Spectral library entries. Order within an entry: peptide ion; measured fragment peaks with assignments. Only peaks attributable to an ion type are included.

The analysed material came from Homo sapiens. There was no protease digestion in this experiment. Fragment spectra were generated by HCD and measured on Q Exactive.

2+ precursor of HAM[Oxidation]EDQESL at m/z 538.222
BEGIN PEAKS
  m/z 132.102: 699 y_1
  m/z 201.123: 142 y_2-H2O
  m/z 209.103: 118 b_2
  m/z 219.134: 999 y_2
  m/z 300.607: 103 b_5++
  m/z 485.182: 139 b_4
  m/z 600.208: 371 b_5
  m/z 664.269: 106 b_6-CH4SO
  m/z 728.266: 471 b_6
  m/z 793.309: 174 b_7-CH4SO
  m/z 857.310: 429 b_7
  m/z 926.328: 117 b_8-H2O
  m/z 944.341: 106 b_8
END PEAKS
Confidence: 0.99

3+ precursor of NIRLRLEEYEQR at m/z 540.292
BEGIN PEAKS
  m/z 175.119: 342 y_1
  m/z 200.139: 363 a_2
  m/z 303.178: 764 y_2
  m/z 327.214: 176 b_5++
  m/z 512.799: 246 b_8++
  m/z 534.617: 999 precursor-NH3+++
  m/z 595.282: 234 y_4
  m/z 618.323: 246 y_9++
  m/z 658.852: 932 b_10++
  m/z 687.859: 445 y_10-NH3++
  m/z 722.881: 223 b_11++
  m/z 724.324: 279 y_5
END PEAKS
Confidence: 0.99